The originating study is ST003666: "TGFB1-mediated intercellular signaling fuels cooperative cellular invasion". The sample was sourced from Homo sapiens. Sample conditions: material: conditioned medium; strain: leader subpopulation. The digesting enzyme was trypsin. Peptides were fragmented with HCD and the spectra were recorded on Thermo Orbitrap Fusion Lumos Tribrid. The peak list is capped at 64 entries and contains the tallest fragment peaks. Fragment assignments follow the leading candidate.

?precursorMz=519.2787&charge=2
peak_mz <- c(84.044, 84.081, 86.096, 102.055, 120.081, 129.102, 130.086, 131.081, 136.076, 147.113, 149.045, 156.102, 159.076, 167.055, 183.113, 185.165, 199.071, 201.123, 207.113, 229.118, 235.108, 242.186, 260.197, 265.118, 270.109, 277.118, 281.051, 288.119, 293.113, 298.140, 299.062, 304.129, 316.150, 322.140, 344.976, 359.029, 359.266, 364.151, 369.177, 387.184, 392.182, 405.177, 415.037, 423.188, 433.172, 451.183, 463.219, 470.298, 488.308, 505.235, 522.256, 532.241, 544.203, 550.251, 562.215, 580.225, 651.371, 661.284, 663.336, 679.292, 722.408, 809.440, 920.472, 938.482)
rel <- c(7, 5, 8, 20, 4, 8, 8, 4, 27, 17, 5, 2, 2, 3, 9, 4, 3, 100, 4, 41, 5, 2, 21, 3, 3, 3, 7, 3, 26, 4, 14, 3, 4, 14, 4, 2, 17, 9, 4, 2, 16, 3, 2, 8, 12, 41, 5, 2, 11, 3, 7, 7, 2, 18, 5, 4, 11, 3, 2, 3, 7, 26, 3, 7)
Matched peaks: 84.044 (immonium E-H2O); 84.081 (immonium K-NH3); 86.096 (immonium L/I); 102.055 (immonium E); 129.102 (y1-H2O); 130.086 (y1-NH3); 131.081 (int(SA-CO)); 136.076 (immonium Y); 147.113 (y1); 159.076 (int(SA)); 201.123 (a2); 207.113 (int(AY-CO)); 229.118 (b2); 235.108 (int(AY)); 242.186 (y2-H2O); 260.197 (y2); 265.118 (int(YE-CO)); 270.109 (int(ESA-H2O)); 288.119 (int(ESA)); 293.113 (int(YE)); 298.140 (b3-H2O); 304.129 (int(SAY-H2O)); 316.150 (b3); 322.140 (int(SAY)); 359.266 (y3); 364.151 (int(AYE)); 369.177 (b4-H2O); 387.184 (b4); 392.182 (int(YEV)); 451.183 (int(ESAY)); 463.219 (int(AYEV)); 470.298 (y4-H2O); 488.308 (y4); 522.256 (a5); 532.241 (b5-H2O); 550.251 (b5); 651.371 (y5); 661.284 (b6-H2O); 679.292 (b6); 722.408 (y6); 809.440 (y7); 920.472 (y8-H2O); 938.482 (y8)
Likeliest peptide: VESAYEVIK (confidence 99%)
Modifications: none; Mass error: -1.2 ppm; Backbone bonds with an ion: 8 of 8; Peptide ends: one end was not made by the enzyme; Order not shown by the fragments: none